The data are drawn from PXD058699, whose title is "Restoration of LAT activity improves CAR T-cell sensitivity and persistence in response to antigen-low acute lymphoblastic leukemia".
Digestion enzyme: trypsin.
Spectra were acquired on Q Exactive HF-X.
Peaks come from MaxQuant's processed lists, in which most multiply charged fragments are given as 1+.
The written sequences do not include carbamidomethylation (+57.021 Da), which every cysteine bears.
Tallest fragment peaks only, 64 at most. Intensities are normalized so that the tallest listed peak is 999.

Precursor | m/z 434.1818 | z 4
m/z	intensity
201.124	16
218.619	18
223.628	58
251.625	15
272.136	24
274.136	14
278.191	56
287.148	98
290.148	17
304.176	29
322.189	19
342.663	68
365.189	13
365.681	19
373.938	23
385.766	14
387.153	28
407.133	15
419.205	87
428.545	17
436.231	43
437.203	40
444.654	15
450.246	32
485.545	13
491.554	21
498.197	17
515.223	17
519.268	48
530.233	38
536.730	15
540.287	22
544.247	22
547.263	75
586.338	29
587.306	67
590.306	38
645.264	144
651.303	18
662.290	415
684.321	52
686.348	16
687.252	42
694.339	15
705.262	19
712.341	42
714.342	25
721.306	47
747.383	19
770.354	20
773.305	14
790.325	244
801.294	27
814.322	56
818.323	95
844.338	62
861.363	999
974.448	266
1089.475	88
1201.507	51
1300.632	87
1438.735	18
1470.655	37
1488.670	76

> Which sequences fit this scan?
{"FRDQDLAS[Phospho]CDRDR": "confident"}

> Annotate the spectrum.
{"y3^2": 223.63, "y2-H2O": 272.14, "b4^2": 274.14, "b2-NH3": 287.15, "y2": 290.15, "b2": 304.18, "b3": 419.21, "y6^2": 444.65, "internal RDQD": 515.22, "a4": 519.27, "b4-NH3": 530.23, "y4-NH3": 544.25, "b4": 547.26, "b5-NH3": 645.26, "b5": 662.29, "y5": 721.31, "y6-H3PO4": 790.33, "y7-H3PO4": 861.36, "y8-H3PO4": 974.45, "y9-H3PO4": 1089.48, "y12-H3PO4": 1488.67}

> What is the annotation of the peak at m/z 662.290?
The ion b5 accounts for m/z 662.290: the first 5 residues (FRDQD), charge 1+.